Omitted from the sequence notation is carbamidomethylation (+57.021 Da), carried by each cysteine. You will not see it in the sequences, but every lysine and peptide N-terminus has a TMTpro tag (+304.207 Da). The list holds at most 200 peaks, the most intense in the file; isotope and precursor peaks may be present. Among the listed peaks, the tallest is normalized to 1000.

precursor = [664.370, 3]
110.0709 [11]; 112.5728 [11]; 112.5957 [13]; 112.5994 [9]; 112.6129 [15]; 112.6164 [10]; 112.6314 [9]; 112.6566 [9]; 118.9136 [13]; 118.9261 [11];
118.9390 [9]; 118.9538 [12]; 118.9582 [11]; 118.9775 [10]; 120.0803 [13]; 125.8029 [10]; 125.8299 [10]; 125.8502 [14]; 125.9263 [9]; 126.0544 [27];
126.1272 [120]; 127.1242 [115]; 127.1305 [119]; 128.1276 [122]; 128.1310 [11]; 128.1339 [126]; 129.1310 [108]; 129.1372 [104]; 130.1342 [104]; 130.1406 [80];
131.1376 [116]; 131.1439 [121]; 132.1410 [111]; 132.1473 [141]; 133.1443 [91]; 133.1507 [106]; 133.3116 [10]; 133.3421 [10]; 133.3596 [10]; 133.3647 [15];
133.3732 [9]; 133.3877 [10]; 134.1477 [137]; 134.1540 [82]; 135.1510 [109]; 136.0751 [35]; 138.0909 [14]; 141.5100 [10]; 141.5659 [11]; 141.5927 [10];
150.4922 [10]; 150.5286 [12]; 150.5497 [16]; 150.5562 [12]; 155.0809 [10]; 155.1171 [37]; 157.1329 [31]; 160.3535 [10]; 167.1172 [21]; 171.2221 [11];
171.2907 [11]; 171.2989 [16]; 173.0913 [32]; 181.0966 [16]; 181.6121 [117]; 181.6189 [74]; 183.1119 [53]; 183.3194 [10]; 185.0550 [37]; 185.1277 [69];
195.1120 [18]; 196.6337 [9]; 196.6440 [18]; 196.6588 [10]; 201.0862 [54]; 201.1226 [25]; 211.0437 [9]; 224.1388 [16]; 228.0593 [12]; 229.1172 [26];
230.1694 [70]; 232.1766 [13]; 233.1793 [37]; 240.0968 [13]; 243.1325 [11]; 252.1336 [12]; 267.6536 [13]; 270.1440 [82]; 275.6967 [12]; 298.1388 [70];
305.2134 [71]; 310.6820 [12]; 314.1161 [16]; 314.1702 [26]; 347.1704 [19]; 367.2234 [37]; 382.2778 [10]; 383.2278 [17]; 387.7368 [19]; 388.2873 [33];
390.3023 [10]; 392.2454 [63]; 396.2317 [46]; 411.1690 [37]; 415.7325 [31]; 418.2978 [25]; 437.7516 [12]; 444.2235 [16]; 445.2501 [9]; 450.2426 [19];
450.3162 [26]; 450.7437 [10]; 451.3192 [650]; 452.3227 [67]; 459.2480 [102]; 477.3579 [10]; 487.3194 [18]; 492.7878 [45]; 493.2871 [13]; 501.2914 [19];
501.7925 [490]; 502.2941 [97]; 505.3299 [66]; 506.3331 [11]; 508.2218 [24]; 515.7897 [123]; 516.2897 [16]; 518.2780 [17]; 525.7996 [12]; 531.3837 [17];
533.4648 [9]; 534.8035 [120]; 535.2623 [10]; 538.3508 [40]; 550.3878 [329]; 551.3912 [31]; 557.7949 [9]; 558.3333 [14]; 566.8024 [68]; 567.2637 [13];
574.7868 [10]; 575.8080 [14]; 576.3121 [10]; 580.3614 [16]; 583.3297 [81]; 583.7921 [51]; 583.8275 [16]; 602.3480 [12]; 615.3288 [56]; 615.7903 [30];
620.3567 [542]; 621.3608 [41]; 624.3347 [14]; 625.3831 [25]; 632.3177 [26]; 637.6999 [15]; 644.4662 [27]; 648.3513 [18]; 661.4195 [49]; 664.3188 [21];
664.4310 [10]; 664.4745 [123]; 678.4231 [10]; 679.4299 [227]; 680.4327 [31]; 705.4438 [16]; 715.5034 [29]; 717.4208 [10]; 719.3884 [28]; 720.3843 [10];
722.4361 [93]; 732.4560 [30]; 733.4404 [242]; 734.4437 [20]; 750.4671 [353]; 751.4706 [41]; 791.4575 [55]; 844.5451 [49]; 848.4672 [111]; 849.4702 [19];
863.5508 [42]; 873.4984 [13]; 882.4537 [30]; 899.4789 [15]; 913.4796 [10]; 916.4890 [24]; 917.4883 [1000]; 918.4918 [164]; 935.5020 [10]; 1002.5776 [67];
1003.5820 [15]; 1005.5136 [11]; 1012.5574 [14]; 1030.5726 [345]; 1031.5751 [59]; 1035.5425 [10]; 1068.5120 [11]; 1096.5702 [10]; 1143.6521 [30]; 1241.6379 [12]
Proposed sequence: SLDLDS[+79.9663]IIAEVK
Reliability: 99%
Runners-up: none close
Modified residues: phosphorylation on S6; Backbone bonds with an ion: 10 of 11; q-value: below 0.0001; Source protein: Keratin, type II cytoskeletal 1 (KRT1, P04264); Position in protein: 344-355; Protein's organism: Homo sapiens; Observed mass: 1990.088 Da; Order not shown by the fragments: S6-I7
Peaks accounted for:
451.3192  y1
550.3878  y2
275.6967  y2(2+)
679.4299  y3
750.4671  y4
863.5508  y5
392.2454  b1
505.3299  b2
620.3567  b3
733.4404  b4
848.4672  b5
1241.6379  b8
661.4195  y3-H2O
732.4560  y4-H2O
367.2234  y4-NH3(2+)
487.3194  b2-H2O
602.3480  b3-H2O
917.4883  b6-H3PO4
1030.5726  b7-H3PO4
705.4438  a4
157.1329  IA-CO internal
173.0913  AE-CO internal
185.1277  IA internal
201.0862  AE internal
201.1226  LD-CO internal
229.1172  LD internal
314.1702  IAE internal
305.2134  intact tag
126.1272  tag reporter
127.1242  tag reporter
127.1305  tag reporter
128.1276  tag reporter
128.1310  tag reporter
128.1339  tag reporter
129.1310  tag reporter
129.1372  tag reporter
130.1342  tag reporter
130.1406  tag reporter
131.1376  tag reporter
131.1439  tag reporter
132.1410  tag reporter
132.1473  tag reporter
133.1443  tag reporter
133.1507  tag reporter
134.1477  tag reporter
134.1540  tag reporter
135.1510  tag reporter
452.3227  y1 iso1
506.3331  b2 iso1
551.3912  y2 iso1
621.3608  b3 iso1
680.4327  y3 iso1
734.4437  b4 iso1
751.4706  y4 iso1
849.4702  b5 iso1
918.4918  b6-H3PO4 iso1
1031.5751  b7-H3PO4 iso1

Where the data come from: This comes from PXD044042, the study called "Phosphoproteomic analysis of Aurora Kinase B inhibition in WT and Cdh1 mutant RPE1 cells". The sample was obtained from Homo sapiens. Sample conditions: strain: RPE1; material: cells; tmt mix: wild type and Cdh1 mutant, barasertib and untreated. The proteins underwent trypsin digestion. Measured on Orbitrap Eclipse (HCD).